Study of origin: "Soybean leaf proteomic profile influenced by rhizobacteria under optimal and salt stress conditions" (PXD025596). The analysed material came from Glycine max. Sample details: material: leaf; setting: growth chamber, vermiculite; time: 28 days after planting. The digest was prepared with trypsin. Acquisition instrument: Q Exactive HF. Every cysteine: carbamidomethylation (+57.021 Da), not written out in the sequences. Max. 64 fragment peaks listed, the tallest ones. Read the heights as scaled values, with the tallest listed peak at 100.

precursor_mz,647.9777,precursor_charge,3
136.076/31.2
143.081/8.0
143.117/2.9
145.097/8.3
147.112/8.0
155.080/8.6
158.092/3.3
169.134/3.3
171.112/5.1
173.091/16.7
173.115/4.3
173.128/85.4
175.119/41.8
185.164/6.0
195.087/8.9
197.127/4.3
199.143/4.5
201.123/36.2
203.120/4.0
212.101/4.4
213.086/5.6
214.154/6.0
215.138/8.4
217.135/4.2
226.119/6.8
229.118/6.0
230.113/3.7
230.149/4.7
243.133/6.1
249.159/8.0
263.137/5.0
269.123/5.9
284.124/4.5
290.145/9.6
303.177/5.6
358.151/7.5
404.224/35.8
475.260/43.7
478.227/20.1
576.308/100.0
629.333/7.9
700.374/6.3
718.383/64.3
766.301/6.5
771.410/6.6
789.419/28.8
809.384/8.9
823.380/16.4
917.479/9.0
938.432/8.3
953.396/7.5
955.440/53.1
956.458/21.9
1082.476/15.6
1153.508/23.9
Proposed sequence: SLEDLHNESGAAAATATQR
How sure: confident
Chemical formula: C78H128N26O32
Theoretical neutral mass: 1940.9188 Da
Error: -3.9 ppm
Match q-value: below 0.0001
Measured neutral mass: 1940.911 Da
Residues whose order the peaks leave open: S1-L2, E3-N7, E8-S9
Assigned peaks: AA internal 143.08, AT-CO internal 145.10, AT-H2O internal 155.08, y1-NH3+ 158.09, AT internal 173.09, a2+ 173.13, y1+ 175.12, b2+ 201.12, TQ-H2O internal 212.10, LE-CO internal 215.14, DL internal 229.12, TQ internal 230.11, LE internal 243.13, y2+ 303.18, y3+ 404.22, y4+ 475.26, y5+ 576.31, y6-H2O+ 629.33, y7-H2O+ 700.37, y7+ 718.38, y8-H2O+ 771.41, y8+ 789.42, b7+ 809.38, y10+ 917.48, b10+ 1082.48, b11+ 1153.51